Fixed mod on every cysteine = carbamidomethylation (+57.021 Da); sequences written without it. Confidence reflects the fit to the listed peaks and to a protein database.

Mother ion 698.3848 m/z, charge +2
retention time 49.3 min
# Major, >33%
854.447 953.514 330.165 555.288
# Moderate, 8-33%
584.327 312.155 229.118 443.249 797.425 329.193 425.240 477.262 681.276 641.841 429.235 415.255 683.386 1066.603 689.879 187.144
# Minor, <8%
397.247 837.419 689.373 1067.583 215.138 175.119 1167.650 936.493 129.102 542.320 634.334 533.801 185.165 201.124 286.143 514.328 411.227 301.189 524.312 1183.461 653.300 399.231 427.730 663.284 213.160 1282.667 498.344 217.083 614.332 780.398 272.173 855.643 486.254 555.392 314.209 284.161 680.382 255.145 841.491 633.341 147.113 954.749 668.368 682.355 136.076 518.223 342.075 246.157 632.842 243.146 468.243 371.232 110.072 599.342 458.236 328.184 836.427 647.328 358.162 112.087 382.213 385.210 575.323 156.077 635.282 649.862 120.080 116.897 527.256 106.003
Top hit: IDTIVGNKPEGPR (99%)
Monoisotopic mass: 1394.7518 Da
Bond coverage: 12 of 12
Neutral mass: 1394.755 Da
Labelled peaks: 112.087 [immonium R-NH3], 175.119 [y1], 185.165 [internal-IV-CO], 187.144 [internal-TI-CO], 201.124 [a2], 213.160 [internal-IV], 215.138 [internal-TI], 217.083 [internal-DT], 229.118 [b2], 243.146 [internal-NK], 255.145 [y2-NH3], 272.173 [y2], 312.155 [b3-H2O], 314.209 [internal-TIV], 329.193 [y3], 330.165 [b3], 371.232 [internal-TIVG], 415.255 [a4], 425.240 [b4-H2O], 427.730 [y8 2+], 429.235 [internal-DTIV], 443.249 [b4], 458.236 [y4], 477.262 [y9 2+], 524.312 [b5-H2O], 533.801 [y10 2+], 542.320 [b5], 555.288 [y5], 575.323 [y11-H2O 2+], 584.327 [y11 2+], 599.342 [b6], 632.842 [y12-H2O 2+], 633.341 [y12-H2O 2+ isotope], 641.841 [y12 2+], 683.386 [y6], 689.373 [prec-H2O 2+], 689.879 [prec-NH3 2+], 780.398 [y7-NH3], 797.425 [y7], 836.427 [y8-H2O], 837.419 [y8-NH3], 854.447 [y8], 936.493 [y9-NH3], 953.514 [y9], 1066.603 [y10], 1067.583 [b10], 1167.650 [y11], 1282.667 [y12]

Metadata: Protein digestion was performed with trypsin. Run on Orbitrap Exploris 480, fragmented with HCD.